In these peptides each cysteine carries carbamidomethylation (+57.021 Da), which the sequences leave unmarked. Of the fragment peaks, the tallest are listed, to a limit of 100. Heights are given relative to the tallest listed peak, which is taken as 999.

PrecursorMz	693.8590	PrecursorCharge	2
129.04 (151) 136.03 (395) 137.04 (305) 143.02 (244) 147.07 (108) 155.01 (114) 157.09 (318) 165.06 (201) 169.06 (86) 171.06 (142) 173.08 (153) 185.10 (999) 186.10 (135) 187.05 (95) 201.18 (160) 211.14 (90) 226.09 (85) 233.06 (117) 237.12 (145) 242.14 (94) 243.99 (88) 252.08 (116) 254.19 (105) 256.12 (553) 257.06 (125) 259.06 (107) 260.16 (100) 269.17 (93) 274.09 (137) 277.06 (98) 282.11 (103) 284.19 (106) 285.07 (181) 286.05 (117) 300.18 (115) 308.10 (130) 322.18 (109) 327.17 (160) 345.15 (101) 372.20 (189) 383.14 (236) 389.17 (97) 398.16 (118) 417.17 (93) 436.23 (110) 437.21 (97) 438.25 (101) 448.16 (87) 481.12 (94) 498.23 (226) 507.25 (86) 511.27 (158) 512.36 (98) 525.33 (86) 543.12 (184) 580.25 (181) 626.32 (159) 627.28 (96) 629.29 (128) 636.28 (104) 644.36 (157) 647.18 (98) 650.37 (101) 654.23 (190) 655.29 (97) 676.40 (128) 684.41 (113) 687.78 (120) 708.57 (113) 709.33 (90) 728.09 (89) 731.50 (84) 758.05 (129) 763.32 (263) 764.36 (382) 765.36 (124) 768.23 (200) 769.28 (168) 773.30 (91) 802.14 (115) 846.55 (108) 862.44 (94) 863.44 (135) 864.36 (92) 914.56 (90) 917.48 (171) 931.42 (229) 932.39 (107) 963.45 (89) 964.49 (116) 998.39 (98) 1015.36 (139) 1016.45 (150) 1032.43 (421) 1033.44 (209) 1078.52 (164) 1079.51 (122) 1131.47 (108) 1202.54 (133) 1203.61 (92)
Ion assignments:
y1 +K[+8.0142]: 155.01
y2 +N: 269.17
y3 +N: 383.14
y4 +D: 498.23
y6 +GV: 654.23
y7 +N: 768.23
y8 +Y: 931.42
y9 +T: 1032.43
y10 +V: 1131.47
y11 +A: 1202.54
b2 +LA: 185.10
b3 +A: 256.12
y2-NH3: 252.08
y4-NH3: 481.12
y5-NH3: 580.25
y6-H2O: 636.28
y9-NH3: 1015.36
b5-H2O: 438.25
b8-NH3: 773.30
a2: 157.09
a4: 327.17
immonium Y: 136.03
y6 isotope: 655.29
y8 isotope: 932.39
y9 isotope: 1033.44
y11 isotope: 1203.61
Rank 1: LAAVTYNGVDNNK[+8.0142] - 99%
Modifications: a heavy SILAC label on K13 | Molecular formula: C53[13C]6H95N15[15N]2O21 | Error: +0.3 ppm | Organism: Homo sapiens | Precursor neutral mass: 1385.703 Da | Residues whose order the peaks leave open: L1-A2, G8-V9

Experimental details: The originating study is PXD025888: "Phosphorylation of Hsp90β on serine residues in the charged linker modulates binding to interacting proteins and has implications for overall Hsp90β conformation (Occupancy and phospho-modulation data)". organism=Homo sapiens. Note that the instrument was Orbitrap Fusion. The fragment scans are low resolution (about ±0.5 m/z).